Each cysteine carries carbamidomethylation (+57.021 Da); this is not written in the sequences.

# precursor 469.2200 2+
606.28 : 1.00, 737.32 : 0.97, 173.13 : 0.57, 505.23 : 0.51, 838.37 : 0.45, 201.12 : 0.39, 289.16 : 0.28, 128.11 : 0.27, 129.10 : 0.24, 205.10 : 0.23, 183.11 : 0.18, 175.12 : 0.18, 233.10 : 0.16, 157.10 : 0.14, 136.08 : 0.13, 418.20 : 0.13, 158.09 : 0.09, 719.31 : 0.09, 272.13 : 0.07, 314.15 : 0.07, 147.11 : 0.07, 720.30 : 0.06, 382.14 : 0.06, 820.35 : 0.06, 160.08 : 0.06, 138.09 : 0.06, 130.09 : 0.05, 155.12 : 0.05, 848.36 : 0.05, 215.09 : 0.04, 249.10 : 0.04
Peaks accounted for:
* 158.09 = y1-NH3
* 173.13 = a2
* 175.12 = y1
* 183.11 = b2-H2O
* 201.12 = b2
* 205.10 = internal TM-CO
* 215.09 = internal TM-H2O
* 233.10 = internal TM
* 272.13 = y3-NH3
* 289.16 = y3
* 314.15 = b3-H2O
* 418.20 = y4
* 505.23 = y5
* 606.28 = y6
* 719.31 = y7-H2O
* 720.30 = y7-NH3
* 737.32 = y7
* 820.35 = y8-H2O
* 838.37 = y8
Proposed peptides:
* VTMTSEGGR (0.90)
PTMs: none
Molecular formula: C36H64N12O15S
Matched intensity: 82%
Backbone bonds with an ion: 7 of 8
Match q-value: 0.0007
Protein: Heparan sulfate proteoglycan 2 (Hspg2, F1LTJ5)
Taxon: Rattus norvegicus
Measured neutral mass: 936.425 Da

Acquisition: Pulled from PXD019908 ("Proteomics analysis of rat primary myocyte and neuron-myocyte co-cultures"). The sample comes from Rattus norvegicus. Sample conditions: material: neonatal cardiomyocyte and sympathetic neuron co-culture cells; treatment: co-culture with sympathetic stellate neurons. The enzyme used for digestion was trypsin. Data were collected on Q Exactive.